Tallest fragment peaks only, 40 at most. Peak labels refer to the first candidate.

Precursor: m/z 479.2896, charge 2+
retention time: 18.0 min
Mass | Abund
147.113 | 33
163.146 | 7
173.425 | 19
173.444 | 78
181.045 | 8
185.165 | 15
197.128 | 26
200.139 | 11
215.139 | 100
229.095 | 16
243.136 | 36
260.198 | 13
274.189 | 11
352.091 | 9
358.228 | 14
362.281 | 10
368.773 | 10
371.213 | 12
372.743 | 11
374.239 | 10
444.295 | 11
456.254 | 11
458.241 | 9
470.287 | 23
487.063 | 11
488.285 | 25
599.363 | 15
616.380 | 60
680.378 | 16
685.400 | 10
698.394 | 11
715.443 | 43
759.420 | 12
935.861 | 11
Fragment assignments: 147.113 is y1, 260.198 is y2, 374.239 is y3, 488.285 is y4, 616.380 is y5, 715.443 is y6, 358.228 is y6 2+, 243.136 is b2, 698.394 is b6, 599.363 is y5-NH3, 680.378 is b6-H2O, 215.139 is a2, 470.287 is parent-H2O 2+, 229.095 is NN internal
Sequence: ELVKNNLK (very high, 99%)
Precursor error: -0.9 ppm
Intensity explained: 58%
Cleavages seen: 6 of 7
Protein: Ribosome biogenesis GTPase A (CD630_12580, Q18BC0)
Protein positions: 19-26
Protein's organism: Clostridioides difficile
Residues whose order the peaks leave open: E1-L2

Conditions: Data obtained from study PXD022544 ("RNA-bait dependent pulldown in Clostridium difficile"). Derived from Clostridioides difficile 630. Recorded for this sample: strain: 630; material: cell lysate; extract: RNA-bait pull-down eluate (streptavidin beads). The sample was digested using trypsin. The mass spectrometer used was Orbitrap Fusion, with HCD as the fragmentation method.